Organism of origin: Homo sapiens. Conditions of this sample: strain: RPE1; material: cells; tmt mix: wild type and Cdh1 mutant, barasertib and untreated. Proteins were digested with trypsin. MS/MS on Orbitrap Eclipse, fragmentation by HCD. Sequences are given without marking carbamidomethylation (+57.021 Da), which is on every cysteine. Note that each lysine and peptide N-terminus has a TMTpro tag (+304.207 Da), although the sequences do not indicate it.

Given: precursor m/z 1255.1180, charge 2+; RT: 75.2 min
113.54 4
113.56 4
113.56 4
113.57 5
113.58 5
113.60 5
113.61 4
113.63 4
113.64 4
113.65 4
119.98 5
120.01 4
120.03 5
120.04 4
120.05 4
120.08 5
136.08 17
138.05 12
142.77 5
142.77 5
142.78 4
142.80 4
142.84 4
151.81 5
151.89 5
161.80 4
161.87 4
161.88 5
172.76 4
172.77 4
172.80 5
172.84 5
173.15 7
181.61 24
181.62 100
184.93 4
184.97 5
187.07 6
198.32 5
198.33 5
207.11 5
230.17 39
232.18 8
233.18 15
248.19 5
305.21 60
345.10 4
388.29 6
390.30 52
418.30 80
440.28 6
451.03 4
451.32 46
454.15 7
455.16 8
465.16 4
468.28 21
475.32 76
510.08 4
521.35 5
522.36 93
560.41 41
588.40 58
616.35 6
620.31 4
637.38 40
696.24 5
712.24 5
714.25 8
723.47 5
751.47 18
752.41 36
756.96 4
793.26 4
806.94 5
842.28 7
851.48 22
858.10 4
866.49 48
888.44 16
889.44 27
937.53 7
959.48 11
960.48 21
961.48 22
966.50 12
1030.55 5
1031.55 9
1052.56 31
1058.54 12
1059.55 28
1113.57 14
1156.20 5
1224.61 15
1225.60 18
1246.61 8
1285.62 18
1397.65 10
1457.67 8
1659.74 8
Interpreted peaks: 451.32 -> y1 +K, 522.36 -> y2 +A, 637.38 -> y3 +D, 752.41 -> y4 +D, 851.48 -> y5 +V, 966.50 -> y6 +D, 1113.57 -> y7 +F, 1285.62 -> y9 +GD, 1457.67 -> y11 +GD, 418.30 -> b1 +L, 475.32 -> b2 +G, 588.40 -> b3 +I, 751.47 -> b4 +Y, 866.49 -> b5 +D, 937.53 -> b6 +A, 1052.56 -> b7 +D, 1224.61 -> b9 +GD, 390.30 -> a1, 560.41 -> a3, 723.47 -> a4, 1246.61 -> p-NH3 2+, 187.07 -> internal DA, 345.10 -> internal DGDG, 465.16 -> internal YDAD, 120.08 -> imm. F, 136.08 -> imm. Y, 305.21 -> cleaved tag, 1225.60 -> b9 13C
First choice: LGIYDADGDGDFDVDDAK
Match confidence: confident
Mods: only the fixed ones; Monoisotopic mass: 2508.2153 Da; Intensity explained: 56%; Species: Homo sapiens; Order not fixed by the main ion series: G8-D9, G10-D11